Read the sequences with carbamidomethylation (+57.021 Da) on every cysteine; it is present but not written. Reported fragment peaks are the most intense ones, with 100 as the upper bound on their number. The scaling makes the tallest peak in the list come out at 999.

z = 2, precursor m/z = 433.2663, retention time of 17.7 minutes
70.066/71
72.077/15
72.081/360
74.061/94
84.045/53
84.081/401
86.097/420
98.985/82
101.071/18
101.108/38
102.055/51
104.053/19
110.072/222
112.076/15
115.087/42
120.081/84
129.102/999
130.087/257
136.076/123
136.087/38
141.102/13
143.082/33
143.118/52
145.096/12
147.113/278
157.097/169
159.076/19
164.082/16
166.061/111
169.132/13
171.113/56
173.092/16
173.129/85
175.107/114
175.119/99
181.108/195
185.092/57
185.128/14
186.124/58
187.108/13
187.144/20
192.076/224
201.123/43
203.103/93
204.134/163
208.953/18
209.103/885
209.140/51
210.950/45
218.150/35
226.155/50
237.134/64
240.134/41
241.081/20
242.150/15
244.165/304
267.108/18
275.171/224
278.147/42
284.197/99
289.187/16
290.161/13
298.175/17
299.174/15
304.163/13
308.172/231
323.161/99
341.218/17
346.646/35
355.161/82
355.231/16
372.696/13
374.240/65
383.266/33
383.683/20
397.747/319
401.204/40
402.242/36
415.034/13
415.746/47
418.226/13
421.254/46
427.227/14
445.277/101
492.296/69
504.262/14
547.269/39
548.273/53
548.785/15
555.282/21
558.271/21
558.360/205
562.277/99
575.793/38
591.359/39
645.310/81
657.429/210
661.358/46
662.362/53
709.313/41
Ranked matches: {"AHVIAVAGK": 0.99}
PTMs: none | Chemical formula: C39H68N12O10 | Theoretical neutral mass: 864.5181 Da | Explained intensity: 64% | Backbone bonds with an ion: 8 of 8 | Precursor neutral mass: 864.518 Da
Fragment matches: imm V = 72.08, imm K-NH3 = 84.08, imm L/I = 86.10, imm K = 101.11, imm H = 110.07, y1-H2O = 129.10, y1-NH3 = 130.09, AV-CO internal = 143.12, y1 = 147.11, AV internal = 171.11, a2 = 181.11, IA internal = 185.13, y2-H2O = 186.12, y2-NH3 = 187.11, y2 = 204.13, b2 = 209.10, HV-CO internal = 209.14, HV internal = 237.13, AVA internal = 242.15, y3 = 275.17, VIA internal = 284.20, b3-H2O = 290.16, b3 = 308.17, IAVA internal = 355.23, y4 = 374.24, VIAV internal = 383.27, y8^2+ = 397.75, b4 = 421.25, y5 = 445.28, b5 = 492.30, y6 = 558.36, b6 = 591.36, y7 = 657.43

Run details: Proteolytic enzyme: trypsin.